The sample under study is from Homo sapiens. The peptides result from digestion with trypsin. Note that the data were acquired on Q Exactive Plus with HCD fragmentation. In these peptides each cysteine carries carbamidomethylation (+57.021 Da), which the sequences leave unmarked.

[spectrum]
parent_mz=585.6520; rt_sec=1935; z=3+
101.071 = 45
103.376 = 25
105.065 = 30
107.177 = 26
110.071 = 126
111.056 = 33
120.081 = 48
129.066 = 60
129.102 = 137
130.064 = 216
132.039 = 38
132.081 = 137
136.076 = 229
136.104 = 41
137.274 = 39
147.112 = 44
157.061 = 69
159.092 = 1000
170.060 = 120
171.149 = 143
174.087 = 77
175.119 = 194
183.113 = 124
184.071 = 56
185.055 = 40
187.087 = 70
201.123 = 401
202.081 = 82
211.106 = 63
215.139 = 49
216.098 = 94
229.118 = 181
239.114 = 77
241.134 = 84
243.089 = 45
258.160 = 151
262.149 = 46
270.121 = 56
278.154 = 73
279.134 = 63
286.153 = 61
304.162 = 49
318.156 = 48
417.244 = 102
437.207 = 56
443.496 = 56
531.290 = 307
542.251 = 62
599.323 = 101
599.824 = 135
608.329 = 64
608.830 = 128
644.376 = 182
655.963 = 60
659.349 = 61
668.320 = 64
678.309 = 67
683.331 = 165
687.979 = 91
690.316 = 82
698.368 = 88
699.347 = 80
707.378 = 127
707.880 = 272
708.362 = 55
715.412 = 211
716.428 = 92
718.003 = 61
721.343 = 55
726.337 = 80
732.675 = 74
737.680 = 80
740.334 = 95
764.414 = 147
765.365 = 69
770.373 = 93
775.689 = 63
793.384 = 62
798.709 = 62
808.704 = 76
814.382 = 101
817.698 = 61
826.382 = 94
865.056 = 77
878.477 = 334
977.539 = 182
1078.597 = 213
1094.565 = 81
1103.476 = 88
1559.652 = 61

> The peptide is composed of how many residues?
15 residues long.

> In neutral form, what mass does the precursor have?
(m/z − 1.00728) × 3 = 1753.934 Da.

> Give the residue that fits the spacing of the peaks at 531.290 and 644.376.
The residue matching the gap of 113.086 is leucine or isoleucine (L/I), residue mass 113.084.

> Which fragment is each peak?
y1+ +R at 175.12, y2+ +E at 304.16, y3+ +I at 417.24, y4+ +N at 531.29, y5+ +L at 644.38, y6+ +A at 715.41, y7+ +Y at 878.48, y8+ +V at 977.54, y9+ +T at 1078.60, y10++ +H at 608.33, y12++ +PT at 707.38, b2+ +EV at 229.12, y2-H2O+ at 286.15, y10-H2O++ at 599.32, y10-NH3++ at 599.82, y12-H2O++ at 698.37, b2-H2O+ at 211.11, b6-H2O+ at 659.35, a2+ at 201.12, int PTHTVY at 699.35, imm. H at 110.07, imm. Y at 136.08

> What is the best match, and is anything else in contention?
EVIPTHTVYALNIER
Assignment confidence: 0.99

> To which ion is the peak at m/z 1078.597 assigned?
Ion: y9+. m/z: 1078.597. Corresponds to the last 9 residues (TVYALNIER), charge 1+.

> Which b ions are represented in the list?
b2.

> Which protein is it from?
Transcriptional adapter 1 (TADA1, Q96BN2), residues 289 to 303.